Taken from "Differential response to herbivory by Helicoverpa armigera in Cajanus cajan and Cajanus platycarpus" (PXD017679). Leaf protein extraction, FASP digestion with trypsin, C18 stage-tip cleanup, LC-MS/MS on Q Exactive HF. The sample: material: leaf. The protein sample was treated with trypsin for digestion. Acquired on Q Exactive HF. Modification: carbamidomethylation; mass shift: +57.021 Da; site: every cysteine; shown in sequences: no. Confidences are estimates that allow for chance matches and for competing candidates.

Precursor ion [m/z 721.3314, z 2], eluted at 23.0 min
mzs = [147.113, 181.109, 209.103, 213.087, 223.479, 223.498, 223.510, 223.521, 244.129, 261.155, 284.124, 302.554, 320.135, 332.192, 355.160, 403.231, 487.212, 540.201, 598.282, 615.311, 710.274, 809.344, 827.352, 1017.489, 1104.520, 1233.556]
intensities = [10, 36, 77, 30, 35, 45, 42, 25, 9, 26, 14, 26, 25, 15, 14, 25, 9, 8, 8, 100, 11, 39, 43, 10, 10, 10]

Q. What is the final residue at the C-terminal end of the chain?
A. K = lysine.

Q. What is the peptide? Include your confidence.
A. HAESDTSVPDAANK, probability 0.99

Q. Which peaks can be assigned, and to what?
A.
- 147.113: y1
- 181.109: a2
- 209.103: b2
- 213.087: internal PD
- 244.129: y2-NH3
- 261.155: y2
- 284.124: internal PDA
- 320.135: b3-H2O
- 332.192: y3
- 355.160: internal PDAA
- 403.231: y4
- 540.201: b5
- 598.282: y6-NH3
- 615.311: y6
- 710.274: b7-H2O
- 809.344: b8-H2O
- 827.352: b8
- 1017.489: y10
- 1104.520: y11
- 1233.556: y12

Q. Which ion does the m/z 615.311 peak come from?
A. That's y6 at m/z 615.311, in other words the last 6 residues (PDAANK), charge 1+.

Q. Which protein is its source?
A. Uncharacterized protein At2g17340 family (KK1_007301, A0A151U5Q1), residues 56 to 69.

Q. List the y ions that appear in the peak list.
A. y1, y2, y3, y4, y6, y10, y11 and y12.

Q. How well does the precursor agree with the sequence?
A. The calculated m/z comes out at 721.3313, for an error of +0.1 ppm.